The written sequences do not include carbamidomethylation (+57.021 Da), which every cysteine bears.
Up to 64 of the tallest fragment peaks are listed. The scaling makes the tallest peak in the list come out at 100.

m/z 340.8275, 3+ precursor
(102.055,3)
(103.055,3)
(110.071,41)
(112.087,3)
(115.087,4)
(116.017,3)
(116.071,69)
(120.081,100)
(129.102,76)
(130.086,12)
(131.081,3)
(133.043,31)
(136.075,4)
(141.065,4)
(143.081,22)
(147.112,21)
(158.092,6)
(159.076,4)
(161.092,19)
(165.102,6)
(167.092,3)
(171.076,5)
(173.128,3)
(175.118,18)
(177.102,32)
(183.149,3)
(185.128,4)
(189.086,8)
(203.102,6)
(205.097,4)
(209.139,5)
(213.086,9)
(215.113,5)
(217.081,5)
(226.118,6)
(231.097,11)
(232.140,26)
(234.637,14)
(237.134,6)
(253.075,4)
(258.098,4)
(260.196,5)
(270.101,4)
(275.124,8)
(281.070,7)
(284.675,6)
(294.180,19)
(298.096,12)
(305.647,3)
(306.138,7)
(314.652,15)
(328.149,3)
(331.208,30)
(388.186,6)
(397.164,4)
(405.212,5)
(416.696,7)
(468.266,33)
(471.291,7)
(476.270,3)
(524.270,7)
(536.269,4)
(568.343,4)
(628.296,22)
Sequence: STGFCHVGR
Est. probability: 99%
Could also be: none
Modified residues: only the fixed ones; Molecular formula: C42H65N15O13S; Calculated monoisotopic mass: 1019.4607 Da; Mass error: -0.0 ppm; Intensity explained: 57%; Cleavages seen: 7 of 8; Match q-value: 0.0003; Neutral mass: 1019.461 Da; Cleavage: one end was not made by the enzyme; Residues whose order the peaks leave open: S1-T2
Fragment ions:
(102.055,3) (?)
(103.055,3) (?)
(110.071,41) (imm H)
(112.087,3) (imm R-17)
(115.087,4) (?)
(116.017,3) (?)
(116.071,69) (?)
(120.081,100) (imm F)
(129.102,76) (?)
(130.086,12) (?)
(131.081,3) (internal TG-28)
(133.043,31) (imm C(cam))
(136.075,4) (?)
(141.065,4) (internal TG-18)
(143.081,22) (?)
(147.112,21) (?)
(158.092,6) (y1-17)
(159.076,4) (internal TG)
(161.092,19) (a2)
(165.102,6) (?)
(167.092,3) (?)
(171.076,5) (b2-18)
(173.128,3) (?)
(175.118,18) (y1)
(177.102,32) (internal GF-28)
(183.149,3) (?)
(185.128,4) (?)
(189.086,8) (b2)
(203.102,6) (?)
(205.097,4) (internal GF)
(209.139,5) (internal HV-28)
(213.086,9) (?)
(215.113,5) (y2-17)
(217.081,5) (?)
(226.118,6) (?)
(231.097,11) (?)
(232.140,26) (y2)
(234.637,14) (y4^2)
(237.134,6) (internal HV)
(253.075,4) (?)
(258.098,4) (?)
(260.196,5) (?)
(270.101,4) (internal CH-28)
(275.124,8) (?)
(281.070,7) (?)
(284.675,6) (?)
(294.180,19) (?)
(298.096,12) (internal CH)
(305.647,3) (?)
(306.138,7) (y5-17^2)
(314.652,15) (y5^2)
(328.149,3) (?)
(331.208,30) (y3)
(388.186,6) (y6^2)
(397.164,4) (internal CHV)
(405.212,5) (?)
(416.696,7) (y7^2)
(468.266,33) (y4)
(471.291,7) (?)
(476.270,3) (?)
(524.270,7) (?)
(536.269,4) (?)
(568.343,4) (?)
(628.296,22) (y5)

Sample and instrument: Sampled organism(s): Rattus norvegicus. Conditions of this sample: method: nanoLC-MS/MS, data-dependent acquisition, label-free. Enzyme used for proteolysis: trypsin.